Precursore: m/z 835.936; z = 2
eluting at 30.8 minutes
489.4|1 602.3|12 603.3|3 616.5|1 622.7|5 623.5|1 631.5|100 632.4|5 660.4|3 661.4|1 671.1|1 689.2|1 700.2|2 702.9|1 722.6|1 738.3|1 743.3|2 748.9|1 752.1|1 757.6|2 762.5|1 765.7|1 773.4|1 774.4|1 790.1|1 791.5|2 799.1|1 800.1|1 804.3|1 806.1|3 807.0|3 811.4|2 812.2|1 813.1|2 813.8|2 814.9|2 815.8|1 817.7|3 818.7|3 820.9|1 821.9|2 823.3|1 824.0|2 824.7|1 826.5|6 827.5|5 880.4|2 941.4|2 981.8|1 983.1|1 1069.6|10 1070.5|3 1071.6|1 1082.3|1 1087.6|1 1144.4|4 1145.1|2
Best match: FFDPKRYDLASVGR (almost certain)
Mods: none | Formula: C77H115N21O21 | Monoisotopic mass: 1669.8576 Da | Intensity explained: 56% | Backbone bonds with an ion: 2 of 13 | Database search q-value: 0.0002 | From protein: DNA-directed RNA polymerase subunit beta (rpoB, Q932F8) | Position in protein: 259-272 | Taxon: Staphylococcus aureus | Precursor neutral mass: 1669.857 Da | Stretches of unproven order: F1-D3, P4-D8, L9-R14
Peaks accounted for:
| m/z | ion |
|---|---|
| 602.3 | y6 |
| 603.3 | y6 iso1 |
| 631.5 | y11++ |
| 1069.6 | b8 |
| 1070.5 | b8 iso1 |

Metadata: Sample from Staphylococcus aureus. Experimental condition: genotype: srtA deletion; treatment: albumin bait; extract: albumin pull-down. Cleaved with trypsin. Recorded with CID fragmentation (instrument: LTQ Orbitrap Elite). Low-resolution MS/MS; allow 0.5 m/z on fragment masses.